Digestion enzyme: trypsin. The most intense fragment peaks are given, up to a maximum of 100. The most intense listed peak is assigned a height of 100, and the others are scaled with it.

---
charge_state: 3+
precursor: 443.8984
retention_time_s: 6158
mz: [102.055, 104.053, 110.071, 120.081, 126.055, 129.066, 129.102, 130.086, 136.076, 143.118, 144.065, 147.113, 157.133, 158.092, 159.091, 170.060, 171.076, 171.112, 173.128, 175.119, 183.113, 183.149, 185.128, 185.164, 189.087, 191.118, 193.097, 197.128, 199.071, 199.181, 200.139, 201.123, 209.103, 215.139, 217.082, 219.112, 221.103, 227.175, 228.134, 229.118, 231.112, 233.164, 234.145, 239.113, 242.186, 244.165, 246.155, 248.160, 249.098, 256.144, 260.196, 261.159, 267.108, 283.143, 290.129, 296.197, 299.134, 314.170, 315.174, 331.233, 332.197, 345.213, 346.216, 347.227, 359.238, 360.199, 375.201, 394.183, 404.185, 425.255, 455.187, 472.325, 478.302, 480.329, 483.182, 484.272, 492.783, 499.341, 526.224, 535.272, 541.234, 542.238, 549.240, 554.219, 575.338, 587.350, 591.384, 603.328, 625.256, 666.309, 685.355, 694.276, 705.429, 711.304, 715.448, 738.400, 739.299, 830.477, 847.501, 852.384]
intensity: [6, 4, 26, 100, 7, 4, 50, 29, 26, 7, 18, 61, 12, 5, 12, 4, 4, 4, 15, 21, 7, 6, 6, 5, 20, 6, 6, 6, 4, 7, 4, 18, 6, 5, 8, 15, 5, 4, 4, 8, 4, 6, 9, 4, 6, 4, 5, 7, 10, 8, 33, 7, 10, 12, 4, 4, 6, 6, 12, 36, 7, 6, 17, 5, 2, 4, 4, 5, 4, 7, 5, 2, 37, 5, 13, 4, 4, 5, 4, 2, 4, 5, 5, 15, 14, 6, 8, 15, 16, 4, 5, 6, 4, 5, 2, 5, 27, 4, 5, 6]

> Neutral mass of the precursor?
(m/z − 1.00728) × 3 = 1328.673 Da.

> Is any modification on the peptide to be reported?
No modifications to list.

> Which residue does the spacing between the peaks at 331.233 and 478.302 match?
Delta = 147.069; match: phenylalanine (F) (residue mass 147.068).

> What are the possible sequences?
DTEHAANLFALK [near certain, 99%]

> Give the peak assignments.
mz,ion
102.055,E immonium
110.071,H immonium
120.081,F immonium
129.102,y_1-18
130.086,y_1-17
147.113,y_1
157.133,internal AL-28
185.128,internal AL
189.087,a_2
191.118,internal FA-28
199.071,b_2-18
200.139,internal NL-28
209.103,internal HA
217.082,b_2
219.112,internal FA
228.134,internal NL
233.164,internal LF-28
239.113,internal EH-28
242.186,y_2-18
249.098,internal EH-18
260.196,y_2
261.159,internal LF
267.108,internal EH
296.197,y_5^2
331.233,y_3
332.197,internal LFA
375.201,internal NLF
394.183,internal HAAN
455.187,a_4
478.302,y_4
483.182,b_4
484.272,y_9-17^2
492.783,y_9^2
526.224,a_5
554.219,b_5
591.384,y_5
625.256,b_6
705.429,y_6
711.304,a_7
739.299,b_7
830.477,y_8-17
847.501,y_8
852.384,b_8

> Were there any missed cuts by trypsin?
The peptide contains none.